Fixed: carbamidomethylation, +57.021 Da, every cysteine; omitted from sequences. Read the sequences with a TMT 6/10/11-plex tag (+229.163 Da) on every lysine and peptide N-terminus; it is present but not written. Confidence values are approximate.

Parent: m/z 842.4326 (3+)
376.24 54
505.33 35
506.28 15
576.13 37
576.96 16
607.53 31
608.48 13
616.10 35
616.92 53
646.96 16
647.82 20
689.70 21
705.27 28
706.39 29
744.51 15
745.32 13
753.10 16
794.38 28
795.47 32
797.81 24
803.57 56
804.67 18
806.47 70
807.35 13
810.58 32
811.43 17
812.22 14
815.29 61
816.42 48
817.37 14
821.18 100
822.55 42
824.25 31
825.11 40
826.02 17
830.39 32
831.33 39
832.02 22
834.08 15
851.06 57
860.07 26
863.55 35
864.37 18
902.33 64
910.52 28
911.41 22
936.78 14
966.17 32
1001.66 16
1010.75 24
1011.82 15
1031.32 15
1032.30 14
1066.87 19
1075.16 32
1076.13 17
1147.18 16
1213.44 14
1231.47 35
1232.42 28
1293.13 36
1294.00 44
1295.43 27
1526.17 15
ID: TQTAIASEDM(ox)PNTLTEAEK picked at isotope +1 (90%)
Elemental formula: C100[13C]8H180N24[15N]2O40S; Monoisotopic mass: 2523.2780 Da; Cleavages seen: 12 of 18; Neutral mass: 2524.276 Da (M+1 peak); Order not fixed by the main ion series: T1-A6, P11-N12
Peaks accounted for:
376.24 54 y1
505.33 35 y2
506.28 15 y2+i
576.13 37 y3
576.96 16 y3+i
607.53 31 n/a
608.48 13 n/a
616.10 35 y9^2
616.92 53 n/a
646.96 16 b10^2
647.82 20 n/a
689.70 21 y10^2
705.27 28 y4
706.39 29 n/a
744.51 15 n/a
745.32 13 n/a
753.10 16 b12^2
794.38 28 b13-H2O^2
795.47 32 n/a
797.81 24 n/a
803.57 56 b13^2
804.67 18 n/a
806.47 70 y5
807.35 13 y5+i
810.58 32 n/a
811.43 17 n/a
812.22 14 n/a
815.29 61 b6
816.42 48 n/a
817.37 14 n/a
821.18 100 n/a
822.55 42 n/a
824.25 31 n/a
825.11 40 n/a
826.02 17 n/a
830.39 32 n/a
831.33 39 n/a
832.02 22 n/a
834.08 15 n/a
851.06 57 n/a
860.07 26 b14^2
863.55 35 n/a
864.37 18 n/a
902.33 64 b7
910.52 28 b15^2
911.41 22 n/a
936.78 14 n/a
966.17 32 n/a
1001.66 16 n/a
1010.75 24 b17^2
1011.82 15 n/a
1031.32 15 b8
1032.30 14 n/a
1066.87 19 n/a
1075.16 32 b18^2
1076.13 17 n/a
1147.18 16 n/a
1213.44 14 n/a
1231.47 35 y9
1232.42 28 y9+i
1293.13 36 n/a
1294.00 44 n/a
1295.43 27 n/a
1526.17 15 n/a

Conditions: Organisms in this study: Homo sapiens and Mus musculus. Experimental condition: material: hippocampus; tmt channels: Ubqln2 knockout and wild type littermates mixed; method: TMT10-plex SPS-MS3, Orbitrap Fusion; fraction: 8. The peptides come from proteins digested with trypsin. Spectra were acquired by CID fragmentation. Fragments were measured at unit resolution, so match them within 0.5 m/z.